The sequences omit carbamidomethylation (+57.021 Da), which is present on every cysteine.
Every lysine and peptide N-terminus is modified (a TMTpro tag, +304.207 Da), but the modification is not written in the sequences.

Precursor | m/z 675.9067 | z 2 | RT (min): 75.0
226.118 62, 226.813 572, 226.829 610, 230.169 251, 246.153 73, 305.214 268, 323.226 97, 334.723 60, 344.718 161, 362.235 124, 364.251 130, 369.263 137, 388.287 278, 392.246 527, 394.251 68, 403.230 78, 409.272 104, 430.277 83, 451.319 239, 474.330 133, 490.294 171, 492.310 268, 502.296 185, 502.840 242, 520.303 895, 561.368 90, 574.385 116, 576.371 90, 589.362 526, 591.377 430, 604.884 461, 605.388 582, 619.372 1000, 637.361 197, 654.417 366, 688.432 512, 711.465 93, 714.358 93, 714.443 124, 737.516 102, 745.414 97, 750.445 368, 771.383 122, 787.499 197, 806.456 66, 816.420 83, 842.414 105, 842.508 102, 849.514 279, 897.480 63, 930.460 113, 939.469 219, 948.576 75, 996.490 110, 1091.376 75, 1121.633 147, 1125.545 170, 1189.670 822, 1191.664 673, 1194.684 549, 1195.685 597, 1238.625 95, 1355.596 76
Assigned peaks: 403.230 y3, 502.296 y4, 714.443 y6, 842.508 y8, 362.235 b1, 637.361 b4, 750.445 b5, 849.514 b6, 948.576 b7, 305.214 tag ion
Leading candidate: GFGALVVVER [90%]
PTMs: only the fixed ones
Calculated mass: 1349.7992 Da
Precursor mass error: -0.2 ppm
Intensity explained: 11%
Cleavages seen: 6 of 9
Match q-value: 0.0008
Protein match: Diadenylate cyclase (dacA, A0A150WE78)
Residues the ladder does not order: G3-A4, V8-R10

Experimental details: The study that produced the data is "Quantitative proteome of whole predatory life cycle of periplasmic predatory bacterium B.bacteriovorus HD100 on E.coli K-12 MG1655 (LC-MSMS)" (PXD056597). The sample material stems from Bdellovibrio bacteriovorus HD100. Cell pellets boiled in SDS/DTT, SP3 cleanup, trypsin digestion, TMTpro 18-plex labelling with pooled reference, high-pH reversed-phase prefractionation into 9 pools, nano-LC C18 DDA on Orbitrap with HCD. The sample: strain: HD100 and K-12 MG1655; material: cell pellet; genotype: wild type; medium: Ca/HEPES buffer. Digested with trypsin. Instrument | Orbitrap Fusion Lumos.